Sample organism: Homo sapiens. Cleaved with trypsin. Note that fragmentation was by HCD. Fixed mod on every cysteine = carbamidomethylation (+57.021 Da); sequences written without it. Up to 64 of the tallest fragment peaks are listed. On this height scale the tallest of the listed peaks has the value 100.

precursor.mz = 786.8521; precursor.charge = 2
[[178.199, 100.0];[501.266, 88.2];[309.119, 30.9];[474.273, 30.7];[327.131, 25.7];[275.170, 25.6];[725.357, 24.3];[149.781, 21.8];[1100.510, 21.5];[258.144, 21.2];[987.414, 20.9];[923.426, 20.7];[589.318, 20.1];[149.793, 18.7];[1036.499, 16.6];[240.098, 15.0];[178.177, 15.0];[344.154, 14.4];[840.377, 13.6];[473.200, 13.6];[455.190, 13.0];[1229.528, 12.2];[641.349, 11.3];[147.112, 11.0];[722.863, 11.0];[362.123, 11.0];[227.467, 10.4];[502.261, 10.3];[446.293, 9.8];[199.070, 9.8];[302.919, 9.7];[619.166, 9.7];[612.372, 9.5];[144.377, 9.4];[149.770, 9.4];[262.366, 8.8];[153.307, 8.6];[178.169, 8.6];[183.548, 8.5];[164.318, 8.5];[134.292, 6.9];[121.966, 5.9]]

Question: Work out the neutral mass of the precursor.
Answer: 1571.690 Da, the result of (m/z minus 1.00728) times 2.

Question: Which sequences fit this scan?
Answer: ESQQLM(ox)DSHPEQK
Estimated confidence: very strong

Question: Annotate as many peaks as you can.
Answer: y(1) (147.112), y(2) (275.170), y(4) (501.266), y(6) (725.357), y(7) (840.377), y(8) (987.414), y(9) (1100.510), b(4) (473.200), y(2)-NH3 (258.144), y(9)-CH4SO (1036.499), b(2)-H2O (199.070), b(3)-H2O (327.131), b(4)-H2O (455.190), SQQ internal (344.154)

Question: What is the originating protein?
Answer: Spectrin beta chain, erythrocytic (SPTB, P11277), residues 1017 to 1029.

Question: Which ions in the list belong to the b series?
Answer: b4.

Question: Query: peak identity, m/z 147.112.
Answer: m/z 147.112 is assigned as y(1), that is, the last residue (K), charge 1+.

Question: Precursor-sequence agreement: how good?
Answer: The theoretical value, m/z 786.8516, yields a relative error of +0.7 ppm.